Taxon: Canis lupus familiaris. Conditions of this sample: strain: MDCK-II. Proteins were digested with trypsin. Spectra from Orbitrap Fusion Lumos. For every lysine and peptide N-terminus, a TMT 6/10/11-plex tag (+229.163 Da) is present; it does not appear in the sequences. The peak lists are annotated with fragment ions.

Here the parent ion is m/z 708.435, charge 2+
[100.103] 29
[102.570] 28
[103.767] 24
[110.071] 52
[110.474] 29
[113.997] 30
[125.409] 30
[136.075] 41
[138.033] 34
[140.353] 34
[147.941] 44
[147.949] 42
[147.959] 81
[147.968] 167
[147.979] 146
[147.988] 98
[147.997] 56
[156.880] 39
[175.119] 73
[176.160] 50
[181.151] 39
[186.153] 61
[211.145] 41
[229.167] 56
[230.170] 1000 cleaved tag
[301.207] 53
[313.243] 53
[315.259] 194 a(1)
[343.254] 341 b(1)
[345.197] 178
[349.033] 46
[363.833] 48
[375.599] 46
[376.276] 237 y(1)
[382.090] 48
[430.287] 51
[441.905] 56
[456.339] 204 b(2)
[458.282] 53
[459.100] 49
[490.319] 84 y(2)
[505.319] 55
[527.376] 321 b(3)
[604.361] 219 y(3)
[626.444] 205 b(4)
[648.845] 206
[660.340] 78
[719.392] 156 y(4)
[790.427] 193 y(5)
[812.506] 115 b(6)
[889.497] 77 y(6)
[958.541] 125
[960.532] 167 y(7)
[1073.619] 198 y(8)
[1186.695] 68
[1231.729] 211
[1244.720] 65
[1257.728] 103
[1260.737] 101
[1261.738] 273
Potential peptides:
1. ILAVADNNK	99%
Elemental formula: C57[13C]8H112N14[15N]2O18
Cleavages seen: 8 of 8
Taxon: Canis lupus
Measured neutral mass: 1414.855 Da
Residues whose order the peaks leave open: none